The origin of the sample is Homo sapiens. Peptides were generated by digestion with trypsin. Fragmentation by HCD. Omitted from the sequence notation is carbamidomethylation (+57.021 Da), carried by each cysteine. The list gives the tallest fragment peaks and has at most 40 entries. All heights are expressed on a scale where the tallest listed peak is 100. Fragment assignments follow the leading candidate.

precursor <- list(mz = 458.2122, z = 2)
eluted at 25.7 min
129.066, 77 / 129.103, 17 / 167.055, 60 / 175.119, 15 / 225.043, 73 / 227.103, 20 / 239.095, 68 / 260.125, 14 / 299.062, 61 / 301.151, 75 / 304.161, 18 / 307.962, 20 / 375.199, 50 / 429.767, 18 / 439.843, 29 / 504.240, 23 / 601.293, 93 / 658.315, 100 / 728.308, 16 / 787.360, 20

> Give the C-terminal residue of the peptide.
Arginine [R].

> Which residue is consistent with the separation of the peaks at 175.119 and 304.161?
The match is glutamate (E): gap 129.042, residue mass 129.043.

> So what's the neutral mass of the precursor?
(m/z − 1.00728) × 2 = 914.410 Da.

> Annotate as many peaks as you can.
{"175.119": "y1", "304.161": "y2", "375.199": "y3", "504.240": "y4", "601.293": "y5", "301.151": "y5++", "658.315": "y6", "787.360": "y7", "129.066": "b2", "227.103": "internal PE"}

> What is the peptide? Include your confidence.
- GAEGPEAER - 0.99

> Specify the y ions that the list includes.
y1, y2, y3, y4, y5, y6 and y7.

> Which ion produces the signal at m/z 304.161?
The peak at m/z 304.161 is y2: the last 2 residues (ER), charge 1+.

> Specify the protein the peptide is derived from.
Plakophilin-3 (PKP3, Q9Y446), residues 32 to 40.

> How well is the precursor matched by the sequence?
The theoretical value, m/z 458.2120, yields a relative error of +0.5 ppm.